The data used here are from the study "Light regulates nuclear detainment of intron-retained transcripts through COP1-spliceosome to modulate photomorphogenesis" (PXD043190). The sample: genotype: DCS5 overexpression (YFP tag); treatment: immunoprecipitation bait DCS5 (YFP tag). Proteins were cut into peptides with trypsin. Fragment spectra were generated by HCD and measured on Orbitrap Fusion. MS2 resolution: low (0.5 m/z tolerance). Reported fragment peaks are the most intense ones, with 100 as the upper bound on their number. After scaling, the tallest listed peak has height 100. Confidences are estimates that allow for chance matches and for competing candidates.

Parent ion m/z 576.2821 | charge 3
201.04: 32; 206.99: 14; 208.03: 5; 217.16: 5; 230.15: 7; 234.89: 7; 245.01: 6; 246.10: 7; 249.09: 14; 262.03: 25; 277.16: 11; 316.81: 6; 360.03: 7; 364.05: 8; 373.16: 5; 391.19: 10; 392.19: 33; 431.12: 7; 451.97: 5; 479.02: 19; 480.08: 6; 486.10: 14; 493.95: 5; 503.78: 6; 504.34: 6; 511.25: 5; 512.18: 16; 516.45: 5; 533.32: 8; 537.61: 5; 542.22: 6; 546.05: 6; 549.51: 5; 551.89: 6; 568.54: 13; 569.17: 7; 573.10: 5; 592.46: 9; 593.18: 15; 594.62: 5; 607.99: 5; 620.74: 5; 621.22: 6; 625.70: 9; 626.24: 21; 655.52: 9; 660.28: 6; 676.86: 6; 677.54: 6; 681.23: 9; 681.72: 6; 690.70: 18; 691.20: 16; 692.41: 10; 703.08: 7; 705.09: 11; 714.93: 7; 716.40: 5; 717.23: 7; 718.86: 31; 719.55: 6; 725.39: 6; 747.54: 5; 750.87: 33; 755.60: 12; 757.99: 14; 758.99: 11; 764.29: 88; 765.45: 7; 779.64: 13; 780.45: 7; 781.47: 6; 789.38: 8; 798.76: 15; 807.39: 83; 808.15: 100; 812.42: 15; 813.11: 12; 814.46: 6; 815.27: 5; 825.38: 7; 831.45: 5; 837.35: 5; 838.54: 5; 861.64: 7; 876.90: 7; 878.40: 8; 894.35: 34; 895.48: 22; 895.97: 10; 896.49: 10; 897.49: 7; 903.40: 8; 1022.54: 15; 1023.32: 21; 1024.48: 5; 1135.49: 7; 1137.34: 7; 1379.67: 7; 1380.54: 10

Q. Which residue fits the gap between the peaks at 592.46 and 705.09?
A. A residue mass of 113.08, that of leucine or isoleucine (L/I), matches the observed gap of 112.63.

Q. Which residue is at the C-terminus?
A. Residue: lysine (K).

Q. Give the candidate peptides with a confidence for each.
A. LSFEDIKDSTSIEDK - almost certain, 99%

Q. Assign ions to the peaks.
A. 201.04 b(2)+, 262.03 y(2)+, 391.19 y(3)+, 504.34 y(4)+, 512.18 y(9)++, 568.54 y(10)++ or b(10)++, 592.46 b(5)+, 626.24 y(11)++, 690.70 y(12)++, 705.09 b(6)+, 764.29 y(13)++, 807.39 y(14)++, 894.35 y(8)+, 895.48 y(8)+ M+1, 1022.54 y(9)+, 1135.49 y(10)+, 1379.67 y(12)+

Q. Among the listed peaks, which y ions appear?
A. y2, y3, y4, y8, y9, y10, y11, y12, y13 and y14.

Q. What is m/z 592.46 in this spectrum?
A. The signal at m/z 592.46 corresponds to b(5)+, namely the first 5 residues (LSFED), charge 1+.